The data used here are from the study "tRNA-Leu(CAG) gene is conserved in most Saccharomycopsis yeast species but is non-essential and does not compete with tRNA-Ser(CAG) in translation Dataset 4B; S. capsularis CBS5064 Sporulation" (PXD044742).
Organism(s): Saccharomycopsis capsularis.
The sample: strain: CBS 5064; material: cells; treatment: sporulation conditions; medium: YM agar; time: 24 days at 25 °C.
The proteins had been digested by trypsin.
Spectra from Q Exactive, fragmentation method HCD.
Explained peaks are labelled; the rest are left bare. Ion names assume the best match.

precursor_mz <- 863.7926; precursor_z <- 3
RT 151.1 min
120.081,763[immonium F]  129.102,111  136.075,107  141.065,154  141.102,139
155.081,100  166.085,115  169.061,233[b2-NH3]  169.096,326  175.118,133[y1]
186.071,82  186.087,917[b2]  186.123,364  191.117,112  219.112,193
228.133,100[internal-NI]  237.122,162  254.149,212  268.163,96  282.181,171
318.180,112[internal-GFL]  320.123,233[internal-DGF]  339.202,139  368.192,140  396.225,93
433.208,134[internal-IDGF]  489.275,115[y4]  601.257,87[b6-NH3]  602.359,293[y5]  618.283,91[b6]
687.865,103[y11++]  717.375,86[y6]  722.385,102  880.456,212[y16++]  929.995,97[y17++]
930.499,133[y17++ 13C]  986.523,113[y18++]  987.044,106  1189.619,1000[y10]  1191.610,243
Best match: ANIDGFLVGGASLK[Carbamidomethyl]PEFVDIINSR [about even, 40%] or something unlisted [about even, 60%]
Precursor neutral mass: 2588.356 Da